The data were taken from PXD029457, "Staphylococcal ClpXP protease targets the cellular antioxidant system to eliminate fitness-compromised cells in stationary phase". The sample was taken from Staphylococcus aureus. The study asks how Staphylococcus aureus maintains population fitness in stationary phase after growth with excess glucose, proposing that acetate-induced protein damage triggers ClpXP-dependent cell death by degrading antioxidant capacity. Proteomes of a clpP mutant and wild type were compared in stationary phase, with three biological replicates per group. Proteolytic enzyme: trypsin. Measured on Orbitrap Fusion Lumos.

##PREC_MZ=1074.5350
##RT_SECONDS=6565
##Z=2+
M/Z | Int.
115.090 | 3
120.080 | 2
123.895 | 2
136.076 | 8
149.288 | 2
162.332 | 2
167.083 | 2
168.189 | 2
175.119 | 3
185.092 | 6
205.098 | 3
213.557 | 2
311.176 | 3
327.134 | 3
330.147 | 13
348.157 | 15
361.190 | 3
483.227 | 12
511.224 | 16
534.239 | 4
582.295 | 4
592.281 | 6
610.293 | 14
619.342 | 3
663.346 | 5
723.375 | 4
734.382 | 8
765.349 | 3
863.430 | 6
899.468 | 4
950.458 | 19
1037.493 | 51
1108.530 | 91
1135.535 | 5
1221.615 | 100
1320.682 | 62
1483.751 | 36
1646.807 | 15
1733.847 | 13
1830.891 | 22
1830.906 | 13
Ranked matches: {"FGIPSYYVIASSEASSNLSR": "99%"}
Chemical formula: C96H146N24O32
Precursor error: +0.9 ppm
Bond coverage: 14 of 19
Peaks accounted for:
| m/z | ion |
|---|---|
| 120.080 | immonium F |
| 136.076 | immonium Y |
| 167.083 | int. PS-H2O |
| 175.119 | y1 |
| 185.092 | int. PS |
| 205.098 | b2 |
| 327.134 | int. YY |
| 330.147 | int. PSY-H2O |
| 348.157 | int. PSY |
| 511.224 | int. PSYY |
| 610.293 | int. PSYYV |
| 663.346 | y6 |
| 723.375 | int. PSYYVI |
| 734.382 | y7 |
| 863.430 | y8 |
| 950.458 | y9 |
| 1037.493 | y10 |
| 1108.530 | y11 |
| 1221.615 | y12 |
| 1320.682 | y13 |
| 1483.751 | y14 |
| 1646.807 | y15 |
| 1733.847 | y16 |
| 1830.891 | y17 |